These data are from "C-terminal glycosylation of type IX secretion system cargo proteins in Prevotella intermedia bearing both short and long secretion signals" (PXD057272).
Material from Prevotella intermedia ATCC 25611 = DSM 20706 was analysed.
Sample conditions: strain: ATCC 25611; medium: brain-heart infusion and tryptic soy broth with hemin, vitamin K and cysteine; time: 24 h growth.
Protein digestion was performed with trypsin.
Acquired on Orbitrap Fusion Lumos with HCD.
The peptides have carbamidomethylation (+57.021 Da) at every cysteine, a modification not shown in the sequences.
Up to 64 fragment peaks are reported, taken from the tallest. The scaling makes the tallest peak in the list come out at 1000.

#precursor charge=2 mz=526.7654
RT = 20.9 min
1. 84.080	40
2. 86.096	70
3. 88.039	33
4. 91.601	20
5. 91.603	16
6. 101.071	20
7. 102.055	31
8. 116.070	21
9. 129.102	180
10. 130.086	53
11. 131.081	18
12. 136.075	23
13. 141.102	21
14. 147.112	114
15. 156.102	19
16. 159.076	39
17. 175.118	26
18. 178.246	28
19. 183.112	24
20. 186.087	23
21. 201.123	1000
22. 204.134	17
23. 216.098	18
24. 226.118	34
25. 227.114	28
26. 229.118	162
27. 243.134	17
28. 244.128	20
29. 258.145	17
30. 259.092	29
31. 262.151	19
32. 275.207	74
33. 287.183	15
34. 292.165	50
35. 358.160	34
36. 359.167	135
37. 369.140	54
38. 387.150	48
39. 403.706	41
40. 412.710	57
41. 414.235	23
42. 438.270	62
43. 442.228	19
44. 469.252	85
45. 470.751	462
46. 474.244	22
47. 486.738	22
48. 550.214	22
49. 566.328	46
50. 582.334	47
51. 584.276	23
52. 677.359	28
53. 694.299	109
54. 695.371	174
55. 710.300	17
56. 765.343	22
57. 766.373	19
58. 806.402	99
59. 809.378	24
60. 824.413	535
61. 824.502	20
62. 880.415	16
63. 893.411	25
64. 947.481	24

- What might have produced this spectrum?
  1) DIEEQYKK 0.99

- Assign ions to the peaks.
  imm(K-NH3) = 84.080 | imm(L/I) = 86.096 | a1 = 88.039 | imm(Q) = 101.071 | imm(E) = 102.055 | y1-H2O = 129.102 | y1-NH3 = 130.086 | imm(Y) = 136.075 | y1 = 147.112 | a2 = 201.123 | b2 = 229.118 | internal IE = 243.134 | internal EE = 259.092 | y2 = 275.207 | internal YK = 292.165 | b3 = 358.160 | internal EEQ-H2O = 369.140 | internal EEQ = 387.150 | y6-H2O++ = 403.706 | y6++ = 412.710 | y3 = 438.270 | y7++ = 469.252 | internal EEQY = 550.214 | y4 = 566.328 | y5-H2O = 677.359 | y5 = 695.371 | y6-H2O = 806.402 | y6 = 824.413

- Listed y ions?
  y1, y2, y3, y4, y5, y6 and y7.

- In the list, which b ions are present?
  b2 and b3.